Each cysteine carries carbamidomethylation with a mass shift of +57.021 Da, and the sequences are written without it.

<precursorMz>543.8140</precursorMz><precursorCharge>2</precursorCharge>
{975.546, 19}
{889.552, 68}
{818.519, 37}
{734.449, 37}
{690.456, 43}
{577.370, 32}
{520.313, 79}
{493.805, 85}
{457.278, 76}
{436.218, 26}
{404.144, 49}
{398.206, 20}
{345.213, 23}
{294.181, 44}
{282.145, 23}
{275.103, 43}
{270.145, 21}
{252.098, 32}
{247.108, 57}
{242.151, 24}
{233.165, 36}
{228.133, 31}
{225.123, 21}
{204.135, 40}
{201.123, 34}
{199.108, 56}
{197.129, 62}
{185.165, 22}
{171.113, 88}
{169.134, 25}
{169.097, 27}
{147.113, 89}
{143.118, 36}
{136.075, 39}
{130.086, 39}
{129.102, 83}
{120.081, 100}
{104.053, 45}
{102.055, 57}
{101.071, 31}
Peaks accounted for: y1 147.113, y4 520.313, y6 734.449, b2 225.123, b3 282.145, y1-H2O 129.102, y1-NH3 130.086, b5-H2O 436.218, a2 197.129, int(IGA) 242.151, immonium Y 136.075
Ranking:
#1 Q[Ammonia-loss]IGATLPYLK - 0.50
#2 NLPELPYIK - 0.10
#3 something else - 0.40
Measured neutral mass: 1085.613 Da

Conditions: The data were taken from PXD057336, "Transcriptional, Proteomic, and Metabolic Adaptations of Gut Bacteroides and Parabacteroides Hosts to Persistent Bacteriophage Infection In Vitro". Enzyme used for proteolysis: trypsin. Spectra from Orbitrap Exploris 480, fragmentation method HCD.